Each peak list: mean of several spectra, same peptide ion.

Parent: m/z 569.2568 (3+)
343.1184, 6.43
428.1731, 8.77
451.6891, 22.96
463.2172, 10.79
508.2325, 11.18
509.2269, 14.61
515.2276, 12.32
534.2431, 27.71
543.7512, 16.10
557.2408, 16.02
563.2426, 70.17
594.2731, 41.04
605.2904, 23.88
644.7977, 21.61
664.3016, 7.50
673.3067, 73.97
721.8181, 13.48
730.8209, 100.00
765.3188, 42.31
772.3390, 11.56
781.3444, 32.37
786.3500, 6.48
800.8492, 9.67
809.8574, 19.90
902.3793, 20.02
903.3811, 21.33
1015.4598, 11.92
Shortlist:
- SGTDGTTALHC(+57.02)AASGGSR	99%
Modifications: carbamidomethylation on C11
Theoretical neutral mass: 1704.7486 Da
Intensity explained: 88%
Bond coverage: 12 of 17
Order not shown by the fragments: S14-R18
Annotated peaks: 343.1184 = b4-H2O; 451.6891 = y9^2; 463.2172 = y5; 508.2325 = y10^2; 543.7512 = y11^2; 563.2426 = parent-H2O^3; 594.2731 = y12^2; 605.2904 = y7; 644.7977 = y13^2; 664.3016 = y14-H2O^2; 673.3067 = y14^2; 721.8181 = y15-H2O^2; 730.8209 = y15^2; 765.3188 = y8; 772.3390 = y16-H2O^2; 781.3444 = y16^2; 786.3500 = b9-H2O; 800.8492 = y17-H2O^2; 809.8574 = y17^2; 902.3793 = y9; 903.3811 = y9+i; 1015.4598 = y10

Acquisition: The biological source of the sample is Zea mays. Fragmentation technique: CID.